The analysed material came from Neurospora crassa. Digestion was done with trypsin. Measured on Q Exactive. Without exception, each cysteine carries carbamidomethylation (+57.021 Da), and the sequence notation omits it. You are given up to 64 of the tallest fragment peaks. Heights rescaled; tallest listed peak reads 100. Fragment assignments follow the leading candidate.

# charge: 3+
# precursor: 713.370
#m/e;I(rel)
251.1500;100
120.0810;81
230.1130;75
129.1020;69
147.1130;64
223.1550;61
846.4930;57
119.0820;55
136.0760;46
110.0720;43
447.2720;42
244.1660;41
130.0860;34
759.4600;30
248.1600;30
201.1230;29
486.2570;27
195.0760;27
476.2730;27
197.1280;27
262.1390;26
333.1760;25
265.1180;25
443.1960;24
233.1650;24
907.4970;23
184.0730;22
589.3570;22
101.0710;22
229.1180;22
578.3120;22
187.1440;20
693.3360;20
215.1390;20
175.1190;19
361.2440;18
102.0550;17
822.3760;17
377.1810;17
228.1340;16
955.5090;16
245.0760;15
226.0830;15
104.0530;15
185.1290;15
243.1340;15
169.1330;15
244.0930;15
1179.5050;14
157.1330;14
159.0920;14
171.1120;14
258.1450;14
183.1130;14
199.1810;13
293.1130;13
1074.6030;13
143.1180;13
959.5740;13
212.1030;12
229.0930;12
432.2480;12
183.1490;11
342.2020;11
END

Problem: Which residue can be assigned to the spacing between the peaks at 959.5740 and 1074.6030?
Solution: Gap of 115.0290 observed, consistent with residue mass 115.0269 for aspartate (D).

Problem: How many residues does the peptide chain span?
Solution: Its length is 19 residues.

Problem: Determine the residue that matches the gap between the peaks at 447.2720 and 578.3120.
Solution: For a gap of 131.0400, the match is methionine (M), with residue mass 131.0405.

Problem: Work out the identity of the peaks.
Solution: {"147.1130": "y1+ +K", "248.1600": "y2+ +T", "361.2440": "y3+ +I", "476.2730": "y4+ +D", "589.3570": "y5+ +L", "759.4600": "y7+ +GI", "846.4930": "y8+ +S", "959.5740": "y9+ +I", "1074.6030": "y10+ +D", "251.1500": "b2+ +HL", "447.2720": "b4+ +PV", "578.3120": "b5+ +M", "693.3360": "b6+ +D", "822.3760": "b7+ +E", "1179.5050": "b10+ +NQD", "129.1020": "y1-H2O+", "130.0860": "y1-NH3+", "223.1550": "a2+", "258.1450": "internal ISG", "342.2020": "internal ILD", "443.1960": "internal PVMD", "101.0710": "imm. Q", "102.0550": "imm. E", "104.0530": "imm. M", "110.0720": "imm. H"}

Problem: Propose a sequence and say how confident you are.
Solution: HLPVMDENQDISGILDITK
Est. probability: 0.90

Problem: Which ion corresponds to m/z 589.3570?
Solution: The ion at m/z 589.3570 is y5+, corresponding to the last 5 residues (LDITK), charge 1+.

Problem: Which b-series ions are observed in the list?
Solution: b2, b4, b5, b6, b7 and b10.

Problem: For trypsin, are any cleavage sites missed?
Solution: No, none.

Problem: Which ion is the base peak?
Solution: That's b2+ at m/z 251.1500, in other words the first 2 residues (HL), charge 1+.